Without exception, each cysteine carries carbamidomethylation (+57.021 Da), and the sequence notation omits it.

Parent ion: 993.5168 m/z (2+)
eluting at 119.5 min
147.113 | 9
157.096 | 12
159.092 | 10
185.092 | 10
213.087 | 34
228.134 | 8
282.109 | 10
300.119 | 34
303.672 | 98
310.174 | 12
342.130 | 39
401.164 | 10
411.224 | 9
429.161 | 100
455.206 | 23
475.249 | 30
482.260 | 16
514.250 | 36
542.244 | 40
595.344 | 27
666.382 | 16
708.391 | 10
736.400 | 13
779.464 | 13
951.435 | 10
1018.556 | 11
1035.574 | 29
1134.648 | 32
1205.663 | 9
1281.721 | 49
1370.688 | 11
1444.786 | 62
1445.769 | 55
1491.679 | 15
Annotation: y1 = 147.113; y2 = 310.174; y3 = 411.224; y4 = 482.260; y5 = 595.344; y6 = 666.382; y7 = 779.464; y9 = 1035.574; y10 = 1134.648; y11 = 1281.721; y12 = 1444.786; b2 = 185.092; b3 = 300.119; b4 = 429.161; b5 = 542.244; y9-NH3 = 1018.556; b3-H2O = 282.109; a2 = 157.096; a4 = 401.164; a5 = 514.250; int PD = 213.087; int VQ = 228.134; int PDE = 342.130
Proposed sequence: SPDEIYFVQQLALATYK 0.99
Chemical formula: C93H140N20O28
Backbone bonds with an ion: 14 of 16
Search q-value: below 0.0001
Source protein: DUF4071 domain-containing protein (SMU_606, Q8DV93)
Species: Streptococcus mutans
Neutral mass: 1985.019 Da

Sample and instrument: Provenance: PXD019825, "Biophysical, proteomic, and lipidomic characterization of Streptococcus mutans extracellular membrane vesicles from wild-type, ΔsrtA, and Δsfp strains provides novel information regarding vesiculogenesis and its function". Sampled organism(s): Streptococcus mutans serotype C. Sample details: material: cytoplasmic membrane; medium: Terleckyj defined medium; genotype: wild type. The protease here was trypsin. Mass spectrometer used: Q Exactive HF.